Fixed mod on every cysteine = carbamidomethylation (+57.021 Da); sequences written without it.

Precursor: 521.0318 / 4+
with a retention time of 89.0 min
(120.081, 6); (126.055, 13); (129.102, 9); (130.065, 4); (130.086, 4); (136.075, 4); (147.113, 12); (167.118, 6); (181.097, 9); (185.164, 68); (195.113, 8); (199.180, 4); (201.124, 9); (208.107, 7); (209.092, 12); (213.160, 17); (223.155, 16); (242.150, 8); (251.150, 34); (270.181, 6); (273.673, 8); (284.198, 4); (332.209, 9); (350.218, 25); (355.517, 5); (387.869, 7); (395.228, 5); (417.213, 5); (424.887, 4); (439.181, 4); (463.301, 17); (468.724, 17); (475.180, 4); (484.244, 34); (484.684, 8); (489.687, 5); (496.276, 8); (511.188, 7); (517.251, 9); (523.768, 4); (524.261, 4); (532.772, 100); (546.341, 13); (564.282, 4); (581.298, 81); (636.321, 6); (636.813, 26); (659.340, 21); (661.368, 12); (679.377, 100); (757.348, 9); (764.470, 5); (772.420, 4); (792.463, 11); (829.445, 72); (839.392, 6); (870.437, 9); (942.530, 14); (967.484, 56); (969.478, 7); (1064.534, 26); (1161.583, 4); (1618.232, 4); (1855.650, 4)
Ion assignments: 679.377 b6; 532.772 y8(2+); 581.298 y9(2+); 185.164 internal LV-CO; 967.484 y7; 484.244 y7(2+); 251.150 b2; 636.813 y10-NH3(2+); 1064.534 y8; 350.218 b3; 463.301 b4; 213.160 internal LV; 223.155 a2; 546.341 b5-H2O; 661.368 b6-H2O; 147.113 y1; 792.463 b7; 129.102 y1-H2O; 870.437 y6; 332.209 b3-H2O; 757.348 y5; 195.113 internal PP; 242.150 internal IQ; 273.673 b5-H2O(2+); 387.869 y9(3+); 167.118 internal PP-CO; 355.517 y8(3+); 764.470 a7; 130.086 y1-NH3; 524.261 y8-NH3(2+); 136.075 immonium Y; 1161.583 y9
Match: HLVLTDIQPPPLCRYMK - confident, 99%
Share of listed intensity explained: 72% | Cleavages seen: 11 of 16 | Protein match: LOW QUALITY PROTEIN: baculoviral IAP repeat-containing protein 6-like (LOC113492500, A0A7E5VBV7) | Protein's organism: Trichoplusia ni | Observed mass: 2080.098 Da | Stretches of unproven order: H1-L2, T5-D6, C13-M16

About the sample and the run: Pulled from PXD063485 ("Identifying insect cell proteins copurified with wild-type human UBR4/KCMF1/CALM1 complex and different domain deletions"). Organism of origin: Trichoplusia ni. Sample details: strain: High Five cells; material: purified recombinant human UBR4/KCMF1/CALM1 complex with copurified insect proteins; extract: HisTrap affinity and size-exclusion purification. The proteins had been digested by trypsin. Which instrument and fragmentation? Orbitrap Exploris 480 and HCD.